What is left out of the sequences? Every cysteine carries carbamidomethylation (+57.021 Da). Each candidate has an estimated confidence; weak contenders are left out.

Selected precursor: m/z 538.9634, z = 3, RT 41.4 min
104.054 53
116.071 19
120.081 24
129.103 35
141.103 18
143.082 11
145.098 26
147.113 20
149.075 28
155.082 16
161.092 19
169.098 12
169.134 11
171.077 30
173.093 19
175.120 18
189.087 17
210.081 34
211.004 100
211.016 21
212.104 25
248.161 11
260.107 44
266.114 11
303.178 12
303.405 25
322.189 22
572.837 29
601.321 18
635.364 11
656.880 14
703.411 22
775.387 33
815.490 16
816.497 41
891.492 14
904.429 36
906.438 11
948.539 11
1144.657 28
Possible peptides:
1) STNPAPVANKHLHTK: 99%
Theoretical neutral mass: 1613.8638 Da
Precursor mass error: +2.8 ppm
Bonds covered: 7 of 14
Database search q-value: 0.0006
Marked peaks:
104.054 53 n/a
116.071 19 y2-NH3^2
120.081 24 n/a
129.103 35 y1-H2O
141.103 18 n/a
143.082 11 n/a
145.098 26 n/a
147.113 20 y1
149.075 28 n/a
155.082 16 n/a
161.092 19 a2
169.098 12 n/a
169.134 11 n/a
171.077 30 b2-H2O
173.093 19 n/a
175.120 18 n/a
189.087 17 b2
210.081 34 n/a
211.004 100 n/a
211.016 21 n/a
212.104 25 n/a
248.161 11 y2
260.107 44 n/a
266.114 11 n/a
303.178 12 n/a
303.405 25 n/a
322.189 22 n/a
572.837 29 y10^2
601.321 18 n/a
635.364 11 y5
656.880 14 y12^2
703.411 22 n/a
775.387 33 n/a
815.490 16 n/a
816.497 41 n/a
891.492 14 n/a
904.429 36 n/a
906.438 11 n/a
948.539 11 y8
1144.657 28 y10

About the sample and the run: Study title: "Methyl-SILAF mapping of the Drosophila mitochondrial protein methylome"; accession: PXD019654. The sample under study is from Drosophila melanogaster. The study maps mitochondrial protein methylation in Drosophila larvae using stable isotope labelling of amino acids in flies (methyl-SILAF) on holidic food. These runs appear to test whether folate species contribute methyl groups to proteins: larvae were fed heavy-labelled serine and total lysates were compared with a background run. The proteins underwent trypsin digestion. Fragmentation was carried out by HCD.